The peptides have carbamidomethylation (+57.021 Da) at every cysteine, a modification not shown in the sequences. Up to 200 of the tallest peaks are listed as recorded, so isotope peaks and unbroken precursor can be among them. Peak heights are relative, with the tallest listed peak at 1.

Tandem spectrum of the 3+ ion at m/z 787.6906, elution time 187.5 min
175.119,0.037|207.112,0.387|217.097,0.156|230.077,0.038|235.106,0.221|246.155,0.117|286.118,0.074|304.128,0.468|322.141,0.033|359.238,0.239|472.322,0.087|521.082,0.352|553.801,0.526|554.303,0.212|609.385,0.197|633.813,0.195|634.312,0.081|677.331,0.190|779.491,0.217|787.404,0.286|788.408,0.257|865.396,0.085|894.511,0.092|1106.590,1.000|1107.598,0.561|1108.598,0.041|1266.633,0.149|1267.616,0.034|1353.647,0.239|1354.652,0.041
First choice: FSSFYDNFSCPDDGLHIIAR
Confidence: 0.99
Modified residues: only the fixed ones; Molecular formula: C106H149N27O33S; Calculated mass: 2360.0532 Da; Share of listed intensity explained: 85%; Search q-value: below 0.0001; From protein: Uncharacterized protein (PP_1961, Q88LH1); Position in protein: 232-251; Organism: Pseudomonas putida; Neutral mass: 2360.050 Da; Stretches of unproven order: F1-S2, F4-Y5, D6-F8, P11-D12, G14-L15
Explained peaks: y1 = 175.119, y2 = 246.155, y3 = 359.238, y4 = 472.322, y5 = 609.385, y7 = 779.491, y8 = 894.511, y10 = 1106.590, y10++ = 553.801, y11 = 1266.633, y11++ = 633.813, y12 = 1353.647, y12++ = 677.331, y15++ = 865.396, b2 = 235.106, b3 = 322.141, b2-H2O = 217.097, b3-H2O = 304.128, a2 = 207.112, internal DN = 230.077, y10++ M+1 = 554.303, y11++ M+1 = 634.312, y10 M+1 = 1107.598, y10 M+2 = 1108.598, y12 M+1 = 1354.652

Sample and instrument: The specimen is from Pseudomonas putida KT2440. Experimental condition: strain: PaW85 (KT2440 isogenic); material: whole cells; genotype: wild type; medium: M9 glucose + casamino acids; time: mid-log phase. The protein sample was treated with trypsin for digestion. Instrument: LTQ Orbitrap XL.